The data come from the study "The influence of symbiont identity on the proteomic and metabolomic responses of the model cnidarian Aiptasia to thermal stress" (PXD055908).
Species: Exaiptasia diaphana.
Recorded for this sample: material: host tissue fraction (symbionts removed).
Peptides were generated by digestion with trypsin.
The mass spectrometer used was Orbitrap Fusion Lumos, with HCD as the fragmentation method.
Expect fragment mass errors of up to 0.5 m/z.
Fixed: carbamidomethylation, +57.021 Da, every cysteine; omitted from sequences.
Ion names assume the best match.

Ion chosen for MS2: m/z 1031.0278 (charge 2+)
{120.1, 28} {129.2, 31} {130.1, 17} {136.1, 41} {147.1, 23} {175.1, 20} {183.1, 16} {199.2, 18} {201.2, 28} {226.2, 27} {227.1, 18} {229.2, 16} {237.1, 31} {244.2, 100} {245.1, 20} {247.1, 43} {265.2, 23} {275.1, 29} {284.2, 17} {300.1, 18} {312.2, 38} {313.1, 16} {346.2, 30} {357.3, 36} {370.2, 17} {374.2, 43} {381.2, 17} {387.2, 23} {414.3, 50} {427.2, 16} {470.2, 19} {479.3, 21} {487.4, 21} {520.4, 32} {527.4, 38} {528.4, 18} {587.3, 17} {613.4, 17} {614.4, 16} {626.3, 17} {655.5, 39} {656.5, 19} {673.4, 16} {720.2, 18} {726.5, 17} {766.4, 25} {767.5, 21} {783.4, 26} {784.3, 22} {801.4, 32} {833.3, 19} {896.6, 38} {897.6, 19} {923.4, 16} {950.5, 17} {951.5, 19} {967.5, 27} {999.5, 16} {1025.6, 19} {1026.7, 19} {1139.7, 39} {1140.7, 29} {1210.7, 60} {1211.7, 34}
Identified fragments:
y(1)-H2O	129.2
y(1)	147.1
y(2)-H2O	226.2
a(2)	237.1
y(2)	244.2
b(2)-H2O	247.1
b(2)	265.2
b(3)-H2O	346.2
y(3)	357.3
y(4)	414.3
b(4)	479.3
y(5)	527.4
y(5) isotope	528.4
y(6)	655.5
y(6) isotope	656.5
b(7)-H2O	720.2
y(7)-NH3	766.4
y(7)	783.4
b(8)-H2O	833.3
y(8)	896.6
y(8) isotope	897.6
y(9)	1025.6
y(10)	1139.7
y(10) isotope	1140.7
y(11)	1210.7
y(11) isotope	1211.7
Peptide candidates:
1) YTVDGDSLANELQQLGLPK | very high, 99%
Modified residues: none
Calculated mass: 2060.0426 Da
Precursor mass error: -0.8 ppm
Share of listed intensity explained: 51%
Backbone bonds with an ion: 13 of 18
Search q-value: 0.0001
Protein: COMM domain-containing protein (A0A913Y3Y2)
Residues: 82-100
Observed mass: 2060.041 Da